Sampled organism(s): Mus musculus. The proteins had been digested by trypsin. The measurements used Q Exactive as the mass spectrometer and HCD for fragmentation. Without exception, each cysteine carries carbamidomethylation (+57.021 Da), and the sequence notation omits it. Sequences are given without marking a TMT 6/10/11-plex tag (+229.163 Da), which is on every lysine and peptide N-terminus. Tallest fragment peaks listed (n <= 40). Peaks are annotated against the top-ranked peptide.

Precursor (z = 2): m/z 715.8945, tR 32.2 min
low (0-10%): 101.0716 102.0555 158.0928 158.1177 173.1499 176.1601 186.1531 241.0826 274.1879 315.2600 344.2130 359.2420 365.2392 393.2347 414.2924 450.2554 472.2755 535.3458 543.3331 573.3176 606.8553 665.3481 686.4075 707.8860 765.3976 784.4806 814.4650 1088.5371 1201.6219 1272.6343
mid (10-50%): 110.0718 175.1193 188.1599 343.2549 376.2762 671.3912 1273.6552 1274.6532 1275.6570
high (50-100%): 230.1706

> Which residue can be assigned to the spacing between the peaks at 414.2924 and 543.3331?
The spacing of 129.0407 matches glutamate (E), whose residue mass is 129.0426.

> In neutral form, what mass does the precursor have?
Applying (m/z − 1.00728) × 2 yields 1429.774 Da.

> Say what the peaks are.
y1 at 175.1193, y9 at 1088.5371, b1 at 343.2549, b2 at 414.2924, b3 at 543.3331, b4 at 671.3912, b5 at 784.4806, y1-NH3 at 158.0928, a1 at 315.2600, imm(Q) at 101.0716, imm(E) at 102.0555, whole tag at 230.1706

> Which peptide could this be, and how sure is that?
1) LAEQLSQQER (confidence 99%)

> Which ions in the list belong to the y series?
y1 and y9.

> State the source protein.
Multimerin-1 (Mmrn1, B2RPV6), residues 308 to 317.

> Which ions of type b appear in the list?
b1, b2, b3, b4 and b5.